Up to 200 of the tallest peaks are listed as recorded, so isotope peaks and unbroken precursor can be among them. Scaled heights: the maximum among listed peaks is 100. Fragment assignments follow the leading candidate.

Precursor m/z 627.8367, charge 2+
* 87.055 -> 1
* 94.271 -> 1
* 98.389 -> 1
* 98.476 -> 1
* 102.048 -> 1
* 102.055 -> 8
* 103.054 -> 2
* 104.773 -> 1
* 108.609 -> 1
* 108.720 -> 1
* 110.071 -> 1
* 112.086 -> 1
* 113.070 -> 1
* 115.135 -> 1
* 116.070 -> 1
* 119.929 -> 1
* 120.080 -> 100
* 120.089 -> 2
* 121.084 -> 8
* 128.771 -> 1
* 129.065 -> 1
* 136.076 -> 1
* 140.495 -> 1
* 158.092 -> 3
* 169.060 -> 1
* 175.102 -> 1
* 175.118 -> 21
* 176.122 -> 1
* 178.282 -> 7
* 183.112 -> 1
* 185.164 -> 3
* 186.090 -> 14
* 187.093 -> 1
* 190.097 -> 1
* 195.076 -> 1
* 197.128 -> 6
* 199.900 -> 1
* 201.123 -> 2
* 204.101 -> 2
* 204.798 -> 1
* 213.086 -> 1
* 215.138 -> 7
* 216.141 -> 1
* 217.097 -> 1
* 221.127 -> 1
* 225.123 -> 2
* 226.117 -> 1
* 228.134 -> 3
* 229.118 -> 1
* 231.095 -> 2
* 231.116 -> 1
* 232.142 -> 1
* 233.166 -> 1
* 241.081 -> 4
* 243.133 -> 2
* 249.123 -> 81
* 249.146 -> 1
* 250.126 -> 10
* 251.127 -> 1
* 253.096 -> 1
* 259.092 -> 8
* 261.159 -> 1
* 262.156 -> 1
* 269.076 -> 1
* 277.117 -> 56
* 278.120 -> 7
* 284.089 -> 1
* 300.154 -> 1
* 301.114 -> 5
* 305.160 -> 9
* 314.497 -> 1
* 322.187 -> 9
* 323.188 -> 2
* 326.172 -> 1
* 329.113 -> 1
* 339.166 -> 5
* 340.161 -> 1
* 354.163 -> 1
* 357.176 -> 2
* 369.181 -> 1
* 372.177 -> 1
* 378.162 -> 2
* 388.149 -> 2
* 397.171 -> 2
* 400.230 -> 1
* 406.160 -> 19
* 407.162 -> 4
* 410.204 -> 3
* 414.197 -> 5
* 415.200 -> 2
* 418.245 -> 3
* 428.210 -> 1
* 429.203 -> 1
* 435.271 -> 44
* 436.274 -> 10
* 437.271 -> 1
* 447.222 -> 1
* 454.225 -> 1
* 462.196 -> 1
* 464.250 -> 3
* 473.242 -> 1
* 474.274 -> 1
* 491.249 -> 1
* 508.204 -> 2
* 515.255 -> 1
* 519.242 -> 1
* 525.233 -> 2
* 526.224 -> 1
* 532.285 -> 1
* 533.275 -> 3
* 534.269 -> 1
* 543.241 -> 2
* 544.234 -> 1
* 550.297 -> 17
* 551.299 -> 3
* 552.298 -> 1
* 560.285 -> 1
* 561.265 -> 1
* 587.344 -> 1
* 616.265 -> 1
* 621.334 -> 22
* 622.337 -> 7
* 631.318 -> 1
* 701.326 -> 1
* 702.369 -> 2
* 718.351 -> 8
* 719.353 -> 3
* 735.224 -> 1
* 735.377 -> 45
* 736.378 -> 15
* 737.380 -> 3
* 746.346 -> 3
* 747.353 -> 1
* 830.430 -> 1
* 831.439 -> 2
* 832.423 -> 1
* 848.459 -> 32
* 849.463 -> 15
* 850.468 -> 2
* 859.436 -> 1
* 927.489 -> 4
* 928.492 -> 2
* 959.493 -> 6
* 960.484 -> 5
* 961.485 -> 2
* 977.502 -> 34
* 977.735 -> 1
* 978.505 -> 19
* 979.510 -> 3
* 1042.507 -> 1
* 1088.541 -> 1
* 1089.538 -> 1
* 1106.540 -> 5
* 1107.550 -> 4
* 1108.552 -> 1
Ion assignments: y1+ +R at 175.118, y2+ +G at 232.142, y5+ +LLE at 587.344, y6+ +D at 702.369, y7+ +Q at 830.430, y8+ +P at 927.489, y8++ at 464.250, y9+ +D at 1042.507, y1-NH3+ at 158.092, a2+ at 185.164, Imm-E at 102.055, Imm-R-NH3 at 112.086, y1+ iso1 at 176.122, y8+ iso1 at 928.492
Proposed peptides:
  VIDPQDLLEGR 70%
  none of these 30%
Precursor neutral mass: 1253.659 Da

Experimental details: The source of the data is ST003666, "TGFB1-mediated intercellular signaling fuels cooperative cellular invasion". The material is from Homo sapiens. Conditions of this sample: material: conditioned medium; strain: leader subpopulation. The enzyme used for digestion was trypsin. Mass spectrometer Thermo Orbitrap Fusion Lumos Tribrid, fragmentation HCD.